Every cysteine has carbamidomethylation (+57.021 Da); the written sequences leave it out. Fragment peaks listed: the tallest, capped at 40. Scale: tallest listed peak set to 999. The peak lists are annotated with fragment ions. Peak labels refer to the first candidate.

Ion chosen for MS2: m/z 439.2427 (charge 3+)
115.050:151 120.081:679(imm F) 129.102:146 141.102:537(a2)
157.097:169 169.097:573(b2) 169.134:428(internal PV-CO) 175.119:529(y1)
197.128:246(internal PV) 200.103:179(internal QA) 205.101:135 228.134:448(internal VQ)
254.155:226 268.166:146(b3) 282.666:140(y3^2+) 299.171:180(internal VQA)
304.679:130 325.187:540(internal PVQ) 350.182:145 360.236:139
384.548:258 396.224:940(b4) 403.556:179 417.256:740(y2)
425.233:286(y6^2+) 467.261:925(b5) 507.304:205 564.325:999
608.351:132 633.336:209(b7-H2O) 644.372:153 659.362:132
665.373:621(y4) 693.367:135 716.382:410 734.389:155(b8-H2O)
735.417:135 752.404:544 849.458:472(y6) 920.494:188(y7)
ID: APVQAPSTFK(+114.04)R (firm)
Mods: a diglycine remnant of ubiquitin on K10
Theoretical neutral mass: 1314.7044 Da
Precursor mass error: +1.4 ppm
Cleavages seen: 8 of 10
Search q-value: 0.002
From protein: Ribosomal protein (A0A0F7SLH7)
Protein positions: 16-26
Peptide ends: one end was not made by the enzyme

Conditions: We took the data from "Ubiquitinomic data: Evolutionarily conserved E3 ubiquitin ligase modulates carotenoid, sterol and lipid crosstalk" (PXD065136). The analysed material came from Phaffia rhodozyma. Recorded for this sample: strain: CBS 6938; genotype: wild type; material: cells; time: 12 h culture; extract: K-ε-GG ubiquitin remnant peptide enrichment. For digestion, trypsin was used. Instrument: Q Exactive HF-X (fragmentation by HCD).